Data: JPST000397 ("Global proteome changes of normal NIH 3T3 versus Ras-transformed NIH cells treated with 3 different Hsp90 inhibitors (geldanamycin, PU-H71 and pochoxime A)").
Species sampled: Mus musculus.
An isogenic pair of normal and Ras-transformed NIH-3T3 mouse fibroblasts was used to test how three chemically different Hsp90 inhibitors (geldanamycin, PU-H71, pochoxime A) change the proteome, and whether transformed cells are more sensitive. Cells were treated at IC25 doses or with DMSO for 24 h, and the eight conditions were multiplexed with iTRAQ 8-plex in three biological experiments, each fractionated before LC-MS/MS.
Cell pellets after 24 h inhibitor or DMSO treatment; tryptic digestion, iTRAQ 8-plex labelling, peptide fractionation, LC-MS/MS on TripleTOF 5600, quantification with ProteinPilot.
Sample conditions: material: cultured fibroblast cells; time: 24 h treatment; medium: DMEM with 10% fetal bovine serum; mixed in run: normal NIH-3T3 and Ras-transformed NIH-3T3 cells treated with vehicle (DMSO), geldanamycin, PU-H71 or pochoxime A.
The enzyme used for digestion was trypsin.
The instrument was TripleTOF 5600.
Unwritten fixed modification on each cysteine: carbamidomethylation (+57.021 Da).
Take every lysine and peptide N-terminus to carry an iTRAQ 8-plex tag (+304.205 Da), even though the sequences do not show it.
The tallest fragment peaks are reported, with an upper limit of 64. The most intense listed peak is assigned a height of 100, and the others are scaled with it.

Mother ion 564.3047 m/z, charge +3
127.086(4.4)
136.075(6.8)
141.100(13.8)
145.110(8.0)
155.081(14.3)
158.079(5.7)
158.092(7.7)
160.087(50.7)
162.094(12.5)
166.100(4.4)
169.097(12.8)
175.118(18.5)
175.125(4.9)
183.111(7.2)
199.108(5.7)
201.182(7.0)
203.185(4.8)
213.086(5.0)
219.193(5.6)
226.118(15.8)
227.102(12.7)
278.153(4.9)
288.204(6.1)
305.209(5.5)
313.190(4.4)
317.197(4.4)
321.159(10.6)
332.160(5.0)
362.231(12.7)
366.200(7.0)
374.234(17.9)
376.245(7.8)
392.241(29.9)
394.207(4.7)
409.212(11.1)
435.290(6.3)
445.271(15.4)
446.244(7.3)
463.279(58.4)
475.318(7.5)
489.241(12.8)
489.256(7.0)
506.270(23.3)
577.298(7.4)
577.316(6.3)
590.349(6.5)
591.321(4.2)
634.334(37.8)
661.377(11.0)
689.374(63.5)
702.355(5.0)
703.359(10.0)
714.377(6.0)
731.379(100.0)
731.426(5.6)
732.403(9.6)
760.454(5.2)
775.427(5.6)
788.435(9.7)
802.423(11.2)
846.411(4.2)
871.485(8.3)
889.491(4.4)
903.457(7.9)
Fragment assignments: 175.118: y1 +R | 409.212: y3 +AY | 506.270: y4 +P | 577.316: y5 +A | 634.334: y6 +G | 731.379: y7 +P | 366.200: y7 2+ | 802.423: y8 +A | 903.457: y9 +T | 392.241: b1 +S | 463.279: b2 +A | 689.374: b4 +PE | 788.435: b5 +V | 889.491: b6 +T | 158.092: y1-NH3 | 321.159: y2-NH3 | 489.241: y4-NH3 | 445.271: b2-H2O | 871.485: b6-H2O | 435.290: a2 | 661.377: a4 | 127.086: internal PG-CO | 141.100: internal AP-CO | 155.081: internal PG | 169.097: internal AP | 199.108: internal PE-CO | 226.118: internal APG | 227.102: internal PE | 332.160: internal PAY | 394.207: internal PGAPA | 136.075: Imm-Y | 305.209: tag ion
ID: SAPEVTAPGAPAYR
Conf.: confident, 99%
Other candidates: none
Modifications: only the fixed ones | Molecular formula: C68[13C]7H119N20[15N]O23 | Theoretical neutral mass: 1689.8993 Da | Cleavages seen: 11 of 13 | Precursor neutral mass: 1689.892 Da